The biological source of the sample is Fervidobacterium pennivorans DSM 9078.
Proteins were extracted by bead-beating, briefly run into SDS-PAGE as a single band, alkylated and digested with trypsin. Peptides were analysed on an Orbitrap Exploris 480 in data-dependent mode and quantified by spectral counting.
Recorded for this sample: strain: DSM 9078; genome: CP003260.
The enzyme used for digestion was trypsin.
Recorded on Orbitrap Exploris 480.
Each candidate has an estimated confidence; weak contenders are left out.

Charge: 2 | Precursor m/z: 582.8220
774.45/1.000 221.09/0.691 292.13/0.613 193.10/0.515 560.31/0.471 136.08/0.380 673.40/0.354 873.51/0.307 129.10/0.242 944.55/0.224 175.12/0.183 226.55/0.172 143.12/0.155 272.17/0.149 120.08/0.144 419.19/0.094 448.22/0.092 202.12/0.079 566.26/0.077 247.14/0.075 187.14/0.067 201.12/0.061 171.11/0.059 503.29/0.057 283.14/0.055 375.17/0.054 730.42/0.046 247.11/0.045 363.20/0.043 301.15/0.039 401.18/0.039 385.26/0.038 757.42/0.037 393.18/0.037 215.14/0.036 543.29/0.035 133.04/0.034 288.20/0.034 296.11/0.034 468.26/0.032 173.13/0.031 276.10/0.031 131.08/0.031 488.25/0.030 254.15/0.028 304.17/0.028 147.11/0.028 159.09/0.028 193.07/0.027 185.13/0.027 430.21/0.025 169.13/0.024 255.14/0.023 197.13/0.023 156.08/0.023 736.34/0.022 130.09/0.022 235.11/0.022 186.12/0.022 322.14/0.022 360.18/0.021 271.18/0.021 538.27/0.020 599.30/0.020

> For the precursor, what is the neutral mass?
Take the m/z, subtract 1.00728, multiply what remains by 2, and you get 1163.629 Da.

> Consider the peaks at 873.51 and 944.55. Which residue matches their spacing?
The observed gap, 71.04, agrees with the residue mass of alanine (A), 71.04.

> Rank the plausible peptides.
GYAVTIGNTLR (99%)

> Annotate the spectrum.
136.08: imm(Y); 143.12: int(AV-CO); 171.11: int(AV); 173.13: int(VT-CO); 175.12: y1; 187.14: int(TI-CO); 193.10: a2; 197.13: int(TI-H2O); 201.12: int(VT); 215.14: int(TI); 221.09: b2; 235.11: int(YA); 271.18: y2-NH3; 288.20: y2; 292.13: b3; 503.29: y4; 543.29: y5-NH3; 560.31: y5; 673.40: y6; 757.42: y7-NH3; 774.45: y7; 873.51: y8; 944.55: y9

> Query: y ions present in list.
y1, y2, y4, y5, y6, y7, y8 and y9.